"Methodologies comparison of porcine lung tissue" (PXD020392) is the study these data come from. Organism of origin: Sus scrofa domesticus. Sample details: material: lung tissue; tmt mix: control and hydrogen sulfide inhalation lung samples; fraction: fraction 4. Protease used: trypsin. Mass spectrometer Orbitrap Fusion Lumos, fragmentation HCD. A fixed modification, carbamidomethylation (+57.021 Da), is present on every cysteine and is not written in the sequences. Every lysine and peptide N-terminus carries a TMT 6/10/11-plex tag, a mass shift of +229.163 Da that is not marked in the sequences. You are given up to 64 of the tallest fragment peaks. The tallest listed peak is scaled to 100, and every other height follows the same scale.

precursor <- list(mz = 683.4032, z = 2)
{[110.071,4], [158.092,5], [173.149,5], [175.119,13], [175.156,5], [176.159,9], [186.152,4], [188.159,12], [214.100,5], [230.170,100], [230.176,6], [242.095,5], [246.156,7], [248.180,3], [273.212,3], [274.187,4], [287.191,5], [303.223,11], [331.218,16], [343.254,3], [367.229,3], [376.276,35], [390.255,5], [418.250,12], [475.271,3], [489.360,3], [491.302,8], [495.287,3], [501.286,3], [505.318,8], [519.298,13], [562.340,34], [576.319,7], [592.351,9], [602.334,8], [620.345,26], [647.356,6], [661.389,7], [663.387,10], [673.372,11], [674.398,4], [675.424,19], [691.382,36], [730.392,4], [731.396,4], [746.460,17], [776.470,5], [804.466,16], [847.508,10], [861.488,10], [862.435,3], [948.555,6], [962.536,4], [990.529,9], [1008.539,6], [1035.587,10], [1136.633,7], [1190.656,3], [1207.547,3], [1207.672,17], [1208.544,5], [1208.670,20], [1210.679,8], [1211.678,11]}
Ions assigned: 230.170 [intact tag] | 303.223 [a1+] | 331.218 [b1+] | 376.276 [y1+] | 390.255 [a2+] | 418.250 [b2+] | 491.302 [a3+] | 501.286 [b3-H2O+] | 505.318 [y2+] | 519.298 [b3+] | 562.340 [y3+] | 592.351 [a4+] | 602.334 [b4-H2O+] | 620.345 [b4+] | 663.387 [a5+] | 673.372 [b5-H2O+] | 674.398 [precursor-H2O++] | 675.424 [y4+] | 691.382 [b5+] | 746.460 [y5+] | 776.470 [a6+] | 804.466 [b6+] | 847.508 [y6+] | 861.488 [b7+] | 948.555 [y7+] | 962.536 [a8+] | 990.529 [b8+] | 1035.587 [y8+]
Sequence: TSTTALGEK (0.99)
Molecular formula: C53[13C]8H106N12[15N]2O20; Calculated mass: 1364.7917 Da; Precursor error: +0.1 ppm; Matched intensity: 67%; Bond coverage: 8 of 8; Measured neutral mass: 1364.792 Da; Order not shown by the fragments: none